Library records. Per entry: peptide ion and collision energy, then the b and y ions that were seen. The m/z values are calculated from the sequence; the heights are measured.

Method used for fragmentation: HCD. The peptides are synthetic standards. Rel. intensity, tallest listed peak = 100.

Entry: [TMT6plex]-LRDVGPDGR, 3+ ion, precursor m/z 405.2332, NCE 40
175.119 66 y1
222.614 8 y4++
232.140 100 y2
250.181 10 b2++
307.695 32 b3++
343.254 14 b1
347.167 17 y3
385.740 18 b5++
434.266 6 b6++
444.220 11 y4
491.780 12 b7++
499.355 3 b2
501.242 26 y5
600.310 12 y6
715.337 6 y7
770.472 2 b5

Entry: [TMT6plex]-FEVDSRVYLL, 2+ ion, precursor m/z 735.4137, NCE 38
132.102 1 y1
245.186 7 y2
377.239 16 b1
482.258 23 b6++
506.281 25 b2
531.793 4 b7++
605.350 13 b3
613.324 14 b8++
663.419 2 y5
669.866 11 b9++
720.377 84 b4
750.451 100 y6
807.409 5 b5
865.478 4 y7
964.546 6 y8
1093.589 9 y9

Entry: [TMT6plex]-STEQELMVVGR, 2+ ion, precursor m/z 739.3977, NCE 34
175.119 59 y1
232.140 24 y2
317.202 46 b1
331.209 21 y3
418.250 20 b2
430.277 17 y4
547.292 46 b3
561.318 17 y5
674.402 57 y6
675.351 23 b4
803.444 17 y7
804.394 100 b5
917.478 86 b6
931.503 47 y8
1048.518 69 b7
1060.546 23 y9
1147.587 53 b8
1161.593 39 y10
1246.655 13 b9
1303.677 26 b10